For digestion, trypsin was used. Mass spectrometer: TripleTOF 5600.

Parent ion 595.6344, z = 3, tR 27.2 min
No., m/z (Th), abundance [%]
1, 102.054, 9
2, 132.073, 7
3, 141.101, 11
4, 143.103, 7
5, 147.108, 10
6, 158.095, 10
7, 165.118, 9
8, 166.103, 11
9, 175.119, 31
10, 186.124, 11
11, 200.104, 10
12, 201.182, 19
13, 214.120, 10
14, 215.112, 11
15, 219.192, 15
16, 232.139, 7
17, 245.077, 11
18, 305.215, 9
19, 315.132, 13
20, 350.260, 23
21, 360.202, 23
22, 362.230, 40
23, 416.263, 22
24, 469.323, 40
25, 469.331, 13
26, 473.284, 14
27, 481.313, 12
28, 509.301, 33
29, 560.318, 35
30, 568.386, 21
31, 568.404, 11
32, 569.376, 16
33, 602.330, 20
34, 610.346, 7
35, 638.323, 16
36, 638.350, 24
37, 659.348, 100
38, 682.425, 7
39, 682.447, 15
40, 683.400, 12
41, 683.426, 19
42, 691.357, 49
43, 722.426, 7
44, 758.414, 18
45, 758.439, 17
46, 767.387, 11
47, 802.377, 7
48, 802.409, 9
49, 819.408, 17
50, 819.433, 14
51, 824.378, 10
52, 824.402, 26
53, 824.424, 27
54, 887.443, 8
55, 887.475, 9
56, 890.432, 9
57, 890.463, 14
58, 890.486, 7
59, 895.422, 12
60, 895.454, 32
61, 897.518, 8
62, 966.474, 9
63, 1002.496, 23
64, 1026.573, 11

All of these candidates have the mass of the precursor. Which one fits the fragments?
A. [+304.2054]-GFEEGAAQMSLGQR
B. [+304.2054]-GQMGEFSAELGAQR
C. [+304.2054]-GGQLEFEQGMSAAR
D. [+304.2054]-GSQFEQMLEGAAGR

[+304.2054]-GFEEGAAQMSLGQR, candidate A. Matched b and y fragment ions: 14 for A, 2 for B, 2 for C and 3 for D.

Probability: 0.99
Matched peaks:
m/z 102.054: Imm-E
m/z 158.095: y1-NH3
m/z 175.119: y1
m/z 200.104: internal GAA
m/z 305.215: intact tag
m/z 360.202: y3
m/z 362.230: b1
m/z 473.284: y4
m/z 481.313: a2
m/z 509.301: b2
m/z 560.318: y5
m/z 610.346: a3
m/z 638.350: b3
m/z 691.357: y6
m/z 767.387: b4
m/z 802.377: y7-NH3
m/z 819.408: y7
m/z 824.402: b5
m/z 890.463: y8
m/z 895.454: b6
m/z 966.474: b7